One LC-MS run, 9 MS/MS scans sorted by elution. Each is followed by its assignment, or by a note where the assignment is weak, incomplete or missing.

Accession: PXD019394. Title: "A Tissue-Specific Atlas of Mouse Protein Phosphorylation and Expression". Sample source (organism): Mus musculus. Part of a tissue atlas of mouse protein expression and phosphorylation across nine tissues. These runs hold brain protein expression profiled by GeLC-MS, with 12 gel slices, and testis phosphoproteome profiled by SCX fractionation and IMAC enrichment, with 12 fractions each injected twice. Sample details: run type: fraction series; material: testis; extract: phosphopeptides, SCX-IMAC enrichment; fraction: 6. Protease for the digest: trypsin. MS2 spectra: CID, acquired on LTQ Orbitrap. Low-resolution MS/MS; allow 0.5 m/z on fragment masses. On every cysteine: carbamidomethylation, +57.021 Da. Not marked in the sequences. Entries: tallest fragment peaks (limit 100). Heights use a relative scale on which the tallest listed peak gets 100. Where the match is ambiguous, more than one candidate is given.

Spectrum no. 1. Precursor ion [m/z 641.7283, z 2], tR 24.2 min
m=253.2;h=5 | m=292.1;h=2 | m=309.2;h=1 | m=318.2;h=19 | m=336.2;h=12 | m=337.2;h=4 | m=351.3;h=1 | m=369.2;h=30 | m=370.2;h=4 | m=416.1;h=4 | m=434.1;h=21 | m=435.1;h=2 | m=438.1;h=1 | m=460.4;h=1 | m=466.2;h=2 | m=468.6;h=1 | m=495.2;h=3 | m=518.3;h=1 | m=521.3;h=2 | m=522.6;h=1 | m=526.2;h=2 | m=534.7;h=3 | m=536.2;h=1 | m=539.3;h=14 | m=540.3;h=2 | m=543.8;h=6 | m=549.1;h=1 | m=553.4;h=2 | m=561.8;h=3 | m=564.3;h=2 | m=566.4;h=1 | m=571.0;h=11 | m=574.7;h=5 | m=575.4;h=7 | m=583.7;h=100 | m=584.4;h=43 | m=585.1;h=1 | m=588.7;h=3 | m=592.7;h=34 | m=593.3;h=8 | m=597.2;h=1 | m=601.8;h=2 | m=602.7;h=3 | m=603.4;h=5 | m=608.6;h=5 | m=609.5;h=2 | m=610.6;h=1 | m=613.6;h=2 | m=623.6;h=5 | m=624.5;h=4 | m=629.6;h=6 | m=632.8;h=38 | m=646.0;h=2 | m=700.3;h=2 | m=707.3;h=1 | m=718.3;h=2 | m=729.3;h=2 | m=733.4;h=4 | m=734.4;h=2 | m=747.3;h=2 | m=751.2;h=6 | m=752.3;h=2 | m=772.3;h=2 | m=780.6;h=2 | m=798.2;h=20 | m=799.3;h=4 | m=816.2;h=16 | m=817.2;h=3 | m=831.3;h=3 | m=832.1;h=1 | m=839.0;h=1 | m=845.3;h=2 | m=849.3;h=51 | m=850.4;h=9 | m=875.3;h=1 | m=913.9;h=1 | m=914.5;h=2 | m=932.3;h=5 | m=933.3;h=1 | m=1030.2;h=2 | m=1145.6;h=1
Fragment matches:
369.2  y3 +PPR
849.3  y7
253.2  b2 +HD
434.1  b3 +T[Phospho]
539.3  y5-98
751.2  y7-98
831.3  y7-18
932.3  y8-98
336.2  b3-98
416.1  b3-18
816.2  b7-98
592.7  prec-98^2
632.8  prec-18^2
370.2  y3 M+1
435.1  b3 M+1
540.3  y5-98 M+1
817.2  b7-98 M+1
832.1  y7-18 M+1
850.4  y7 M+1
933.3  y8-98 M+1
Sequence: HDT[Phospho]PDTS[Phospho]PPR
Confidence: 98%

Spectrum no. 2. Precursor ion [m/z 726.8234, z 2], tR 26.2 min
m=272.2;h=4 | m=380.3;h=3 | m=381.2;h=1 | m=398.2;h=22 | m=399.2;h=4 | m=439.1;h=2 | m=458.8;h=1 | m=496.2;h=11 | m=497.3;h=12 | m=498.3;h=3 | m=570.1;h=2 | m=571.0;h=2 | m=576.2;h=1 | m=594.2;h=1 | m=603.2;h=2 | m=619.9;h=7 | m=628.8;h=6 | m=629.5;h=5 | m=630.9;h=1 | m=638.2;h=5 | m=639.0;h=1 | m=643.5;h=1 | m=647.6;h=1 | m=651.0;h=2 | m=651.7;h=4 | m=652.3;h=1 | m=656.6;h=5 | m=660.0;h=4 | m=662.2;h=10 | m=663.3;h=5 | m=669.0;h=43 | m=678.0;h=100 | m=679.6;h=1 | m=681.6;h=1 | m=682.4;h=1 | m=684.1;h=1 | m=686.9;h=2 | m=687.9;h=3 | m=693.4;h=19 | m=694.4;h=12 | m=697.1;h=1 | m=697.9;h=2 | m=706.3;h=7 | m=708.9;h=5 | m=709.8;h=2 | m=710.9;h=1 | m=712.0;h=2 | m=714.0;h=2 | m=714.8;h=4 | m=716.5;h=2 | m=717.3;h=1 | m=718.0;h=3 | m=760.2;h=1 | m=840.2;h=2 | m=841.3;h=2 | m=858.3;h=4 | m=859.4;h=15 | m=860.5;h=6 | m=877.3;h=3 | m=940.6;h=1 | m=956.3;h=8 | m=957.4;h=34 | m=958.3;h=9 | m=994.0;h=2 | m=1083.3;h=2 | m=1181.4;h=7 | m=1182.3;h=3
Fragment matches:
272.2  y2 +PR
497.3  y4 +PQ
693.4  y6 +PV
957.4  y8 +PS[Phospho]
496.2  b4
760.2  b6 +PS[Phospho]
956.3  b8 +PV
1181.4  b10 +PQ
859.4  y8-98
398.2  b4-98
662.2  b6-98
840.2  b7-17
380.3  b7-98^2
858.3  b8-98
678.0  prec-98^2
718.0  prec-18^2
399.2  b4-98 M+1
498.3  y4 M+1
663.3  b6-98 M+1
958.3  y8 M+1
1182.3  b10 M+1
Sequence: ARST[Phospho]PS[Phospho]PVPQPR
Confidence: 75%
Also possible: ARS[Phospho]TPS[Phospho]PVPQPR (20%)

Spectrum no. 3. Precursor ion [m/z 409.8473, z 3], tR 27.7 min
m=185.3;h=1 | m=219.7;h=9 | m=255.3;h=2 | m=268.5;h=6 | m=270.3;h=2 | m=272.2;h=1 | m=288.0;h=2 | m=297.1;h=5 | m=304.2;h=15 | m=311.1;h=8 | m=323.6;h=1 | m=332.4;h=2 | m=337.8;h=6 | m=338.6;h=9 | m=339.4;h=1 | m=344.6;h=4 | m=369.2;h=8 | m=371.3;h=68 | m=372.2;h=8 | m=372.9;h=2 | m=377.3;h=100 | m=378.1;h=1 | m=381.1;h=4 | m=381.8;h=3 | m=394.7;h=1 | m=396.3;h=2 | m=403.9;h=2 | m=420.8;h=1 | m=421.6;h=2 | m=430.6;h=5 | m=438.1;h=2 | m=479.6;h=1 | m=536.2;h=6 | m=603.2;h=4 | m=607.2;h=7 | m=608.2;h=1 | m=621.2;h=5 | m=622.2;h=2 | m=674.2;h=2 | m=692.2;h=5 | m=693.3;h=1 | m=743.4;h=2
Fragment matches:
369.2  y3 +PPR
607.2  y5 +AS[Phospho]
304.2  y5^2
396.3  y7^2 +PS
270.3  b2 +RL
621.2  b5 +S[Phospho]PS
311.1  b5^2
692.2  b6 +A
603.2  b5-18
337.8  b6-18^2
381.1  b7-98^2
338.6  y6-18^2 or b6-17^2
377.3  prec-98^3
608.2  y5 M+1
622.2  b5 M+1
Sequence: RLS[Phospho]PSAS[Phospho]PPR
Confidence: 99%

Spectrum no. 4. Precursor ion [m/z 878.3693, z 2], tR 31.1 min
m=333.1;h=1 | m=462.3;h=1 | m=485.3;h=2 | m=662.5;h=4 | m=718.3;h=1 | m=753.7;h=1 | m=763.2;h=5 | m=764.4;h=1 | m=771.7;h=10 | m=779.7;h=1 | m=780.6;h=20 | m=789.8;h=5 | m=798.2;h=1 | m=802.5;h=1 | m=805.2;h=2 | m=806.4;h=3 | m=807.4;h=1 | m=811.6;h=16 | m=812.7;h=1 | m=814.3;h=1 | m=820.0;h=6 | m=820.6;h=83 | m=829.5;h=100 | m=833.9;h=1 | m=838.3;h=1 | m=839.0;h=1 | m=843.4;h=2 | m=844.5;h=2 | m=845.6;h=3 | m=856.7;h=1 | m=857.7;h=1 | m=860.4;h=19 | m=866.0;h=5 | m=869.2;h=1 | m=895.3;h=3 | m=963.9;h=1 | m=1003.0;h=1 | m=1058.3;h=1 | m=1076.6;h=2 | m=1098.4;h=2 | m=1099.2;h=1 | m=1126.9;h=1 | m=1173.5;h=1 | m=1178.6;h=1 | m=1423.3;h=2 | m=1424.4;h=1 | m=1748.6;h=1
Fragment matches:
662.5  y6
763.2  y7 +T
1423.3  b13
895.3  b9-98
866.0  a8
829.5  prec-98^2
764.4  y7 M+1
1424.4  b13 M+1
Sequence: S[Phospho]RTASGS[Phospho]SVTSLEGTR
Confidence: 15%
Also possible: SRTAS[Phospho]GS[Phospho]SVTSLEGTR (15%); SRT[Phospho]ASGS[Phospho]SVTSLEGTR (10%); SRTAS[Phospho]GSSVT[Phospho]SLEGTR (5%)

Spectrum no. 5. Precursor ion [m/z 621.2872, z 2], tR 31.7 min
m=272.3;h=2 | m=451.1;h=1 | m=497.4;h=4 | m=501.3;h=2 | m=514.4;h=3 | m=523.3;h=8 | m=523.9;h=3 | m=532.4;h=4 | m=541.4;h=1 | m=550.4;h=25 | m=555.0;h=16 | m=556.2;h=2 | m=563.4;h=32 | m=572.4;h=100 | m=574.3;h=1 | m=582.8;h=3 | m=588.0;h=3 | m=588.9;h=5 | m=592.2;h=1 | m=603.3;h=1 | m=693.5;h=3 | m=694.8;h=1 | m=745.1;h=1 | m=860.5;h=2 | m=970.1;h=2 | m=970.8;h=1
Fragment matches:
272.3  y2 +PR
497.4  y4 +PK
693.5  y6 +PV
451.1  b4-98
572.4  prec-98^2
Sequence: T[Phospho]SLS[Phospho]PVPKPR
Confidence: 50%
Also possible: TS[Phospho]LS[Phospho]PVPKPR (40%)

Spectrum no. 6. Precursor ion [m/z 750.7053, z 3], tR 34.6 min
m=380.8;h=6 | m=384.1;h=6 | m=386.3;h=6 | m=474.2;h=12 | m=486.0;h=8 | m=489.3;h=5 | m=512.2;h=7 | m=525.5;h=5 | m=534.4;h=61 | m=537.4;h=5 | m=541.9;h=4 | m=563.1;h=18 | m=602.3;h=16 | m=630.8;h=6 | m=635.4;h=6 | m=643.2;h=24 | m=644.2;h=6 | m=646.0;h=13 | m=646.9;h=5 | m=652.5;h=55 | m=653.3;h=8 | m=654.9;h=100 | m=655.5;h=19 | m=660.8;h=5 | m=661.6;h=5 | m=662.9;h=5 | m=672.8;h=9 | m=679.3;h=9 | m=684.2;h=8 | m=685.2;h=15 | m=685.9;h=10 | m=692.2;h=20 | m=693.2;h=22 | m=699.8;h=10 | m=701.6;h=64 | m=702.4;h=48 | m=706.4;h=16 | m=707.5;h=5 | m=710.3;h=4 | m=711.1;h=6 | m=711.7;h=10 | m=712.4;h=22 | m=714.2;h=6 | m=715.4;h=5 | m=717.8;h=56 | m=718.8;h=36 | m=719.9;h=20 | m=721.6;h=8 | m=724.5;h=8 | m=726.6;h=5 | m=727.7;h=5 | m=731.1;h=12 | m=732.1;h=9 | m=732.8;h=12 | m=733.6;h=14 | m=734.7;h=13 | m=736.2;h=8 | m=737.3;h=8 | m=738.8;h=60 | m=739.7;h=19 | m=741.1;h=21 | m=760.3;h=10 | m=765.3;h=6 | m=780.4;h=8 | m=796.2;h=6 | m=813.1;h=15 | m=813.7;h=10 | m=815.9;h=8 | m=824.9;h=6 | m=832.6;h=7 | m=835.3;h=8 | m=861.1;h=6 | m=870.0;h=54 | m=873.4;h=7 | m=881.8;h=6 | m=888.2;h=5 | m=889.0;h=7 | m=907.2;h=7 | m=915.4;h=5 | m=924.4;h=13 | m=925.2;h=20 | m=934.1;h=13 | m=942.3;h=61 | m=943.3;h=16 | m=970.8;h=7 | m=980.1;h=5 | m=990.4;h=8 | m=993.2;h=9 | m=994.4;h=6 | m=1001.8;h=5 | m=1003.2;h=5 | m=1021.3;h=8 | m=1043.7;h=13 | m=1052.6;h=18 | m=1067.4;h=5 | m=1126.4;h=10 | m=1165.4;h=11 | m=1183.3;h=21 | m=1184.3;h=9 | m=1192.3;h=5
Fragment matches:
474.2  y4
602.3  y5 +Q
760.3  y7 +SA
873.4  y8 +L
1067.4  y10 +PP
534.4  y10^2
563.1  y11^2 +G
654.9  y13^2 +PS
870.0  y17^2
934.1  y18^2 +Q
990.4  y19^2 +L
384.1  b4
512.2  b5 +Q
684.2  b7 +GD
813.1  b8 +E
942.3  b9 +E
1126.4  b11 +PS
1183.3  b12 +G
1052.6  b21^2
1165.4  b12-18
924.4  b19^2 or b9-18
943.3  b9 M+1
1184.3  b12 M+1
Sequence: AAQLQGDEEPSGPPLSAQAQQK
Confidence: 99%

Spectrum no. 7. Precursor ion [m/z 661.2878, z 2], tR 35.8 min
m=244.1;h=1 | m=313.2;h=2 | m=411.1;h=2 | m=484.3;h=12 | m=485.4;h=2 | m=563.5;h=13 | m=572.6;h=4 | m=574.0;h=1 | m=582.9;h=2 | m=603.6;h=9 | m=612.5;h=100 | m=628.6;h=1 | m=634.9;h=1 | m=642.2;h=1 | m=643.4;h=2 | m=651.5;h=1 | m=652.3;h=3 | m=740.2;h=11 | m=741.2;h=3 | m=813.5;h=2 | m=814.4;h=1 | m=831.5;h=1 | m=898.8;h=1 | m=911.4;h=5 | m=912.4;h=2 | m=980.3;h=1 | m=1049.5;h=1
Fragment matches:
484.3  y4
911.4  y7 +PYS[Phospho]
244.1  b2 +SR
411.1  b3 +S[Phospho]
813.5  y7-98
313.2  b3-98
740.2  b6-98
1049.5  b9-98
612.5  prec-98^2
652.3  prec-18^2
485.4  y4 M+1
741.2  b6-98 M+1
912.4  y7 M+1
Sequence: SRS[Phospho]PYS[Phospho]PVLR
Confidence: 95%

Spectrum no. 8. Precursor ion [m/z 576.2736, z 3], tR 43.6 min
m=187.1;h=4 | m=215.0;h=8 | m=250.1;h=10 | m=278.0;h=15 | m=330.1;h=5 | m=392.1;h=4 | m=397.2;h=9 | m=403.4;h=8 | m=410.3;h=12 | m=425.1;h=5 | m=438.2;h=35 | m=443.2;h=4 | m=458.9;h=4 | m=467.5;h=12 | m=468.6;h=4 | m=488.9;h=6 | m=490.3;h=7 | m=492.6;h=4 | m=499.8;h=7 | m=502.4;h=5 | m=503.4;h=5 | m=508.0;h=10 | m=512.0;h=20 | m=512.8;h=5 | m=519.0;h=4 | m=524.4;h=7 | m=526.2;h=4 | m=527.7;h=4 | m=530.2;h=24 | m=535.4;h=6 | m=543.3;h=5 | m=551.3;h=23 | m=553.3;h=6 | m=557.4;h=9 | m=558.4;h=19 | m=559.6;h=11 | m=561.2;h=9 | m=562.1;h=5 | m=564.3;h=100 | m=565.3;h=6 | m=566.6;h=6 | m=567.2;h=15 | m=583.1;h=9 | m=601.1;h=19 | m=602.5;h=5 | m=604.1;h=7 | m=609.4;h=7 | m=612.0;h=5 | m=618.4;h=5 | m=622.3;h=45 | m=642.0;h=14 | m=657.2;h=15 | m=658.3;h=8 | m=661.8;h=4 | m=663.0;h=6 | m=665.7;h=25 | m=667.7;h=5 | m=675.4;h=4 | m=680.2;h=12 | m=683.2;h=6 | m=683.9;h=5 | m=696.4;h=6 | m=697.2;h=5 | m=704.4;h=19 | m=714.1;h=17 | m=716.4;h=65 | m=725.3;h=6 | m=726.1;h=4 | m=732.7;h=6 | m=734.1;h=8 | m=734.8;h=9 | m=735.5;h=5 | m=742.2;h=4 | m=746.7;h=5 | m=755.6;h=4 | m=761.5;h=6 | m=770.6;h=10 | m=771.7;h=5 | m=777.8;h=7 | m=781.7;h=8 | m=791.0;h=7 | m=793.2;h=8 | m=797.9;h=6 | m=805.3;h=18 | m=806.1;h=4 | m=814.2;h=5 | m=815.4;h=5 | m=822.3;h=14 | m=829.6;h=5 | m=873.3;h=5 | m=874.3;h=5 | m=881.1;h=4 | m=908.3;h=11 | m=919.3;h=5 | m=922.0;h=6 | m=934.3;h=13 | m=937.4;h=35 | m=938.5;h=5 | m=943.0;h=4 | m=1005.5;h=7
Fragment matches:
704.4  y6
805.3  y7 +T
934.3  y8 +E
467.5  y8^2
278.0  b2 +NY
680.2  b6
793.2  b7 +I
397.2  b7^2
512.0  b9^2 +ET
716.4  y13-18^2
250.1  a2
Sequence: NYTDDAIETDDLTIK
Confidence: 90%

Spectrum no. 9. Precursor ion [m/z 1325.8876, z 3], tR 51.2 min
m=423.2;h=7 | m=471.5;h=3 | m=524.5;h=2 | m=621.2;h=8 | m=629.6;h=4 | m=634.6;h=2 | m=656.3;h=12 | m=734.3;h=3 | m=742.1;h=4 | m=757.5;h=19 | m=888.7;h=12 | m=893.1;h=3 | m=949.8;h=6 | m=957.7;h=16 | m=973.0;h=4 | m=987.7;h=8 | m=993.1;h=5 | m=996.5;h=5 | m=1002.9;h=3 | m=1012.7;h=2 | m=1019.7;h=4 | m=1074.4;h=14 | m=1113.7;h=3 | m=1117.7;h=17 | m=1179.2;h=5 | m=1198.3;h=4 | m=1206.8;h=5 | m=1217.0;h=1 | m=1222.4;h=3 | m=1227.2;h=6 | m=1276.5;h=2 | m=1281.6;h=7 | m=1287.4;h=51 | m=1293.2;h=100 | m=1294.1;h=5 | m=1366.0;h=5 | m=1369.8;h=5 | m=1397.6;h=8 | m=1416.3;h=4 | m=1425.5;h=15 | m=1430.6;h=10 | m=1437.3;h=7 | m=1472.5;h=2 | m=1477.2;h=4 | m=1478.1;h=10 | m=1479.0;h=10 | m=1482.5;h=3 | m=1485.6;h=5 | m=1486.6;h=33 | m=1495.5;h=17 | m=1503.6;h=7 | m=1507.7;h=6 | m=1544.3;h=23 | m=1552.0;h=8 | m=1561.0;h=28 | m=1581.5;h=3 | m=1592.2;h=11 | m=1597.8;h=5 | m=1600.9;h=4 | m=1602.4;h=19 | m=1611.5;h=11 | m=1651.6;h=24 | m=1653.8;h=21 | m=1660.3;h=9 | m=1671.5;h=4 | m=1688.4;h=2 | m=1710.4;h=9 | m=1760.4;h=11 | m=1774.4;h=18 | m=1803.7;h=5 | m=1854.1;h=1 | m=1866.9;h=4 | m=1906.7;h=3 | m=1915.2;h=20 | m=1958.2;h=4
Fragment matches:
656.3  y6
757.5  y7 +T
888.7  y8 +M
987.7  y9 +V
1287.4  y12 +GNE
1503.6  y14 +SE
1653.8  y29^2
1206.8  y32^3 +PNT
1425.5  b12
1482.5  b13 +G
1597.8  b14 +D
1179.2  b20^2
1430.6  b25^2
1544.3  b27^2 +EV
1915.2  b34^2
1485.6  y14-18
1198.3  y22-98^2
1227.2  y23-98^2
1561.0  b28-98^2
1611.5  b29-98^2
1651.6  b29-18^2
1660.3  b30-98^2
1774.4  b32-98^2
1495.5  b27-98^2 or b26^2
1293.2  prec-98^3
Sequence: IDEPNTPYHNMIGDDEDAYS[Phospho]DSEGNEVMTPDILAK
Confidence: 65%
Also possible: IDEPNTPYHNMIGDDEDAYSDS[Phospho]EGNEVMTPDILAK (25%)